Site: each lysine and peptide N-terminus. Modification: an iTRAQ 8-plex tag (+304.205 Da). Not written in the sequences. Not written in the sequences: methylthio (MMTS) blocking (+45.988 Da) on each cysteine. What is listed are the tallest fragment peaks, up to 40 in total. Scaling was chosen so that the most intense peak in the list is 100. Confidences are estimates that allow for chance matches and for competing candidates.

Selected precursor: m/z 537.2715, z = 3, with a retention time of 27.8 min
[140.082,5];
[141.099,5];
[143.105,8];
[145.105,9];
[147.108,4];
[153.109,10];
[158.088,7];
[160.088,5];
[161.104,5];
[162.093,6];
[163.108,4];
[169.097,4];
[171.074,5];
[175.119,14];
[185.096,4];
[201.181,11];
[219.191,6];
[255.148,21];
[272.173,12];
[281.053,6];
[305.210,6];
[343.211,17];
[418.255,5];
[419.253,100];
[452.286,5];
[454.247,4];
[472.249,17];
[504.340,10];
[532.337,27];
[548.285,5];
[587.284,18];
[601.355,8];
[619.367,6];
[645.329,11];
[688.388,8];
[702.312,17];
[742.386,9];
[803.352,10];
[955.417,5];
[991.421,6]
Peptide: NLSSTTDDEAPR, 99%
PTMs: only the fixed ones; Chemical formula: C58[13C]7H108N19[15N]O27; Calculated monoisotopic mass: 1608.7898 Da; Precursor error: +1.8 ppm; Protein: Ladinin-1 (LAD1, O00515); Residues: 36-47; Species: Homo sapiens
Fragment annotation: 169.097: internal AP | 175.119: y1 | 255.148: y2-NH3 | 272.173: y2 | 305.210: intact tag | 343.211: y3 | 419.253: b1 | 454.247: y4-H2O | 472.249: y4 | 504.340: a2 | 532.337: b2 | 587.284: y5 | 601.355: b3-H2O | 619.367: b3 | 688.388: b4-H2O | 702.312: y6 | 803.352: y7 | 991.421: y9

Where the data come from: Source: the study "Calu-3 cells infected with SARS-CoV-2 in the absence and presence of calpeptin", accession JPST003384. The sample under study is from Homo sapiens. The peptides come from proteins digested with trypsin. MS instrument: TripleTOF 5600.